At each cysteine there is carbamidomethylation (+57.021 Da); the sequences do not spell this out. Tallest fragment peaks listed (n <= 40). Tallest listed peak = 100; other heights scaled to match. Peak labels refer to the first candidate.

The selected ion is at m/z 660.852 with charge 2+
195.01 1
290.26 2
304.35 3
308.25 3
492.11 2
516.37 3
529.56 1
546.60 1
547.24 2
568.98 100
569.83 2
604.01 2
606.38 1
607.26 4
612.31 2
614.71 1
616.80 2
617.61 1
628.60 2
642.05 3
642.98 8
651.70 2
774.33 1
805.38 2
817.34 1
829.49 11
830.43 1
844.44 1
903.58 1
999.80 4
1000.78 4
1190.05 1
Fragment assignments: 516.37 y4, 829.49 y7, 999.80 y9, 568.98 y10²⁺, 304.35 b3-H2O, 651.70 prec-H2O²⁺, 830.43 y7+i
Proposed sequence: SPHGIPTDLLDR
Confidence in the match: 99%
Formula: C57H93N17O19 | Calculated monoisotopic mass: 1319.6834 Da | Explained intensity: 71% | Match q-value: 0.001 | Neutral mass: 1319.689 Da | Residues the ladder does not order: S1-P2, G4-I5, P6-D8, L9-R12

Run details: Source species: Trypanosoma brucei. Recorded for this sample: material: cell lysate; treatment: affinity pull-down with TbUMSBP2 bait; extract: high-salt eluate, SDS-PAGE gel band, tryptic digest. Digestion: trypsin. Acquisition details: instrument LTQ Orbitrap, fragmentation CID. Fragment masses are of low resolution, good to about 0.5 m/z.